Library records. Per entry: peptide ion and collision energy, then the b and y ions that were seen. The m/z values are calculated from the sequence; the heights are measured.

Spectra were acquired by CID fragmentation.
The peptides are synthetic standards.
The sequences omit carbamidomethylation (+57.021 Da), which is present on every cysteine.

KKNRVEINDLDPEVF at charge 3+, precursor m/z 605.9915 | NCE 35
186.124 1 b3^2+
257.197 2 b2
264.174 2 b4^2+
265.155 62 y2
371.240 4 b3
378.230 4 b6^2+
394.197 8 y3
491.250 113 y4
527.341 6 b4
549.307 34 b9^2+
605.849 1 b10^2+
606.277 1 y5
626.410 2 b5
663.362 166 b11^2+
719.361 10 y6
723.367 6 y12^2+
755.452 5 b6
776.410 999 b13^2+
780.389 6 y13^2+
825.944 894 b14^2+
834.388 9 y7
844.436 16 y14^2+
868.536 18 b7
948.431 5 y8
982.579 13 b8
1061.515 1 y9
1097.606 5 b9
1210.690 1 b10
1325.717 2 b11

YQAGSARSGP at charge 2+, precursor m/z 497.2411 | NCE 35
173.092 6 y2
244.135 1 y5^2+
260.124 12 y3
287.651 1 y6^2+
292.129 452 b2
316.162 3 y7^2+
351.680 3 y8^2+
363.166 152 b3
415.709 63 y9^2+
416.225 63 y4
420.188 24 b4
439.709 24 b9^2+
487.262 46 y5
507.220 6 b5
574.294 49 y6
578.257 8 b6
631.316 262 y7
702.353 999 y8
734.358 27 b7
821.390 14 b8
830.411 5 y9
878.411 40 b9

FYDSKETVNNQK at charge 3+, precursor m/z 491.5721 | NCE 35
147.113 5 y1
195.111 6 y3^2+
252.132 14 y4^2+
275.171 11 y2
301.666 23 y5^2+
311.139 514 b2
321.150 10 b5^2+
352.190 23 y6^2+
385.671 37 b6^2+
389.214 44 y3
416.712 13 y7^2+
426.166 148 b3
436.195 64 b7^2+
480.759 96 y8^2+
503.257 400 y4
513.198 23 b4
524.275 841 y9^2+
542.751 8 b9^2+
599.772 15 b10^2+
602.326 108 y5
641.293 30 b5
663.320 999 y11^2+
663.802 819 b11^2+
703.373 102 y6
770.336 30 b6
832.416 66 y7
871.383 54 b7
960.511 2 y8
970.452 13 b8
1047.543 1 y9
1084.495 1 b9
1162.570 1 y10
1198.537 1 b10

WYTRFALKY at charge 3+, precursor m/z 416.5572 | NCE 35
182.081 113 y1
212.134 2 y3^2+
247.652 2 y4^2+
304.153 16 b4^2+
310.176 19 y2
321.186 5 y5^2+
350.150 65 b2
377.687 7 b5^2+
399.237 108 y6^2+
423.260 26 y3
449.761 639 y7^2+
451.198 9 b3
469.748 34 b7^2+
494.297 27 y4
531.293 999 y8^2+
607.299 3 b4
641.366 12 y5
754.367 2 b5
797.467 1 y6
825.404 1 b6
898.515 1 y7
938.488 6 b7

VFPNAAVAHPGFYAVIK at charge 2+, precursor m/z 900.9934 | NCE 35
260.197 4 y2
344.197 7 b3
359.265 9 y3
430.302 18 y4
454.243 5 b9^2+
458.240 37 b4
516.287 10 y9^2+
529.277 14 b5
531.280 8 b11^2+
551.806 4 y10^2+
593.366 24 y5
600.314 44 b6
601.340 22 y11^2+
672.377 42 y13^2+
686.346 13 b13^2+
699.382 62 b7
729.399 14 y14^2+
740.434 12 y6
770.420 105 b8
771.399 94 b15^2+
777.925 999 y15^2+
797.456 23 y7
851.459 52 y16^2+
894.508 80 y8
907.478 23 b9
1004.531 7 b10
1031.567 195 y9
1061.553 18 b11
1102.604 249 y10
1201.673 112 y11
1208.621 10 b12
1272.710 71 y12
1343.747 41 y13
1371.684 12 b13
1442.722 12 b14
1457.790 13 y14
1541.790 53 b15
1554.843 25 y15
1654.874 23 b16

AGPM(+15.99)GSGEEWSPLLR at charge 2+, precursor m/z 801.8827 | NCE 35
226.119 1 b3
288.203 14 y2
373.154 44 b4
401.287 9 y3
430.175 24 b5
498.340 368 y4
517.208 32 b6
574.229 8 b7
585.372 353 y5
587.299 3 y10^2+
615.809 3 y11^2+
689.327 3 y12^2+
703.272 52 b8
737.853 999 y13^2+
766.364 83 y14^2+
771.451 234 y6
832.314 69 b9
900.494 187 y7
1018.393 135 b10
1029.536 72 y8
1086.558 238 y9
1105.426 142 b11
1173.590 83 y10
1202.478 2 b12
1230.611 177 y11
1315.562 20 b13
1377.647 10 y12
1428.646 62 b14
1474.699 1 y13